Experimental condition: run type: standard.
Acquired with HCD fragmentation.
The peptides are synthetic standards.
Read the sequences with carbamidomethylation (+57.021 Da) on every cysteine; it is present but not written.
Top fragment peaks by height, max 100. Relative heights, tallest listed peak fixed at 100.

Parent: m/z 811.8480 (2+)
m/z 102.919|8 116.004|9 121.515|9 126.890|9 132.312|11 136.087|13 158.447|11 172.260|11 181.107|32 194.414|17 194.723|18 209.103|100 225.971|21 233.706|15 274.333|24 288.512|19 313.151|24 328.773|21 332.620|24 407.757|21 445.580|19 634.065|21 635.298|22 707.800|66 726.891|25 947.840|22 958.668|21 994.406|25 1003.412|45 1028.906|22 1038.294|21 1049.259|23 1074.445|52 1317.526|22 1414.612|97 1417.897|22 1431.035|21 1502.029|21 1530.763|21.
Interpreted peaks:
m/z 181.107: a2
m/z 209.103: b2
m/z 707.800: y14^2
m/z 1003.412: y9
m/z 1074.445: y10
m/z 1317.526: y13
m/z 1414.612: y14
Peptide call: AHPGGEAGGGHLCCSR, 0.90
Calculated monoisotopic mass: 1621.6838 Da; Error: -1.4 ppm; Intensity explained: 41%; Bond coverage: 4 of 15; Measured neutral mass: 1621.681 Da; Residues whose order the peaks leave open: A1-H2, G4-E6, G8-R16